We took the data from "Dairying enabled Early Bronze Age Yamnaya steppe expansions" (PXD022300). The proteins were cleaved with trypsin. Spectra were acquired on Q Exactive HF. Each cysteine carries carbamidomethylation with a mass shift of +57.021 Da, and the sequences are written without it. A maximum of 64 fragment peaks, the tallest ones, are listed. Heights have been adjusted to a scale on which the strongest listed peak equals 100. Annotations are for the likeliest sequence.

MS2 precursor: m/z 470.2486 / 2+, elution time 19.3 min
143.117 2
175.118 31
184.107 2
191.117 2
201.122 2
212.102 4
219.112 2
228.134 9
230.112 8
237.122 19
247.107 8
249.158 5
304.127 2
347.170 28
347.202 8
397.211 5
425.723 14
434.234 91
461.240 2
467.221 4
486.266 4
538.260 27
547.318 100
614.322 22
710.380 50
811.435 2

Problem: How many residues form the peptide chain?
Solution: The peptide is 9 residues long.

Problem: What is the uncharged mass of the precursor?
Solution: In daltons, 938.483, from (m/z − 1.00728) × 2.

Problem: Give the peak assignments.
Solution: y1+ +R at 175.118, y3+ +TA at 347.202, y4+ +S at 434.234, y5+ +L at 547.318, y6+ +Y at 710.380, b3+ +AGT at 230.112, y7-H2O++ at 397.211, y8-H2O++ at 425.723, b3-H2O+ at 212.102, p-H2O++ at 461.240, internal LS at 201.122

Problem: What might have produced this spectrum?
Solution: AGTYLSTAR, 99%